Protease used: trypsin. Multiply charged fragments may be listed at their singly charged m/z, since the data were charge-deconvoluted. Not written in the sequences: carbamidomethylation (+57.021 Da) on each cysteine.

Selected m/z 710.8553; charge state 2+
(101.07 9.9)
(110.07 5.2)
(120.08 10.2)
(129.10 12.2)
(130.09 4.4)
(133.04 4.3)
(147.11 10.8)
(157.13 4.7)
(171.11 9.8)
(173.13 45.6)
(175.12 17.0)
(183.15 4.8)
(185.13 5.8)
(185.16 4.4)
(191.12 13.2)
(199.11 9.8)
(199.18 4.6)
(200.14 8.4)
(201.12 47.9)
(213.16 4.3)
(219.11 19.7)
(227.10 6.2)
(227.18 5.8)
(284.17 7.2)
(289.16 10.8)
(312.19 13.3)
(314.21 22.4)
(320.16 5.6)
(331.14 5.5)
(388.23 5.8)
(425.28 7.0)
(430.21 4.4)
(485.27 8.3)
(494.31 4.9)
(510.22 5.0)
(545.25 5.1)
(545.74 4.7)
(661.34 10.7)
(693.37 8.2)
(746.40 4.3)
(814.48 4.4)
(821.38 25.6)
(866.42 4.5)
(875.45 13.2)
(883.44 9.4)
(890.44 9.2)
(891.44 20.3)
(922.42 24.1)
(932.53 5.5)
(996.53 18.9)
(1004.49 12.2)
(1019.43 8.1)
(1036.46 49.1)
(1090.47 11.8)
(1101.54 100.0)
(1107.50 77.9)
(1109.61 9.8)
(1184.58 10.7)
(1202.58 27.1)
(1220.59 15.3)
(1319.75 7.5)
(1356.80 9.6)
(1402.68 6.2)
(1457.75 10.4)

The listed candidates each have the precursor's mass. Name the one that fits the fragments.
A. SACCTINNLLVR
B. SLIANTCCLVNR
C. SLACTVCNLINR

B

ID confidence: 0.99
Fragment matches: 175.12 [y_1 +R] | 289.16 [y_2 +N] | 388.23 [y_3 +V] | 661.34 [y_5 +CL] | 821.38 [y_6 +C] | 922.42 [y_7 +T] | 1036.46 [y_8 +N] | 1107.50 [y_9 +A] | 1220.59 [y_10 +I] | 201.12 [b_2 +SL] | 314.21 [b_3 +I] | 1019.43 [y_8-NH3] | 510.22 [y_8-NH3 2+] | 1090.47 [y_9-NH3] | 545.25 [y_9-H2O 2+] | 545.74 [y_9-NH3 2+] | 1202.58 [y_10-H2O] | 173.13 [a_2] | 157.13 [int IA-CO] | 185.13 [int IA] | 185.16 [int LV-CO] | 199.18 [int LI-CO] | 213.16 [int LV] | 227.18 [int LI] | 133.04 [imm(C(cam))]